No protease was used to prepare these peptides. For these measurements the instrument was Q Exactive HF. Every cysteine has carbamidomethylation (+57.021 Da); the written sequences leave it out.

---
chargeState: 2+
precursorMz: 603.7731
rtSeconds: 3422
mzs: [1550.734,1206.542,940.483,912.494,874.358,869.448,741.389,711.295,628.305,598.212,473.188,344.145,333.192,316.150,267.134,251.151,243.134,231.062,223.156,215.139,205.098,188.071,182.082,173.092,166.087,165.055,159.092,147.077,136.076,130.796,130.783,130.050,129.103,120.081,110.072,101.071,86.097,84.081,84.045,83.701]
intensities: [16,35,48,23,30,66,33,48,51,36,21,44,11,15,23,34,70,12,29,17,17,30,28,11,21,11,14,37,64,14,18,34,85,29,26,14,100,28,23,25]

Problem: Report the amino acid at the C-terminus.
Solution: That is tryptophan (W).

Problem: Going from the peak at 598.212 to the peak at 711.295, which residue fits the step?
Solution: The two peaks differ by 113.083; this matches leucine or isoleucine (L/I), residue mass 113.084.

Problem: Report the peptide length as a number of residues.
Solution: It has 9 residues.

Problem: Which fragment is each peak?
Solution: 205.098 is y1, 333.192 is y2, 598.212 is b5, 711.295 is b6, 874.358 is b7, 1206.542 is p, 84.045 is imm(E-H2O), 84.081 is imm(K-NH3), 86.097 is imm(L/I), 110.072 is imm(H), 136.076 is imm(Y), 159.092 is imm(W)

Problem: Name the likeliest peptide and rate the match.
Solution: DSHEELYKW
Estimated confidence: secure
Likely interfering peptide: RQVEDLQATF, 2+, precursor 603.81. Ions: 166.087 is y1, 267.134 is y2, 628.305 is b5, 741.389 is b6, 869.448 is b7, 940.483 is b8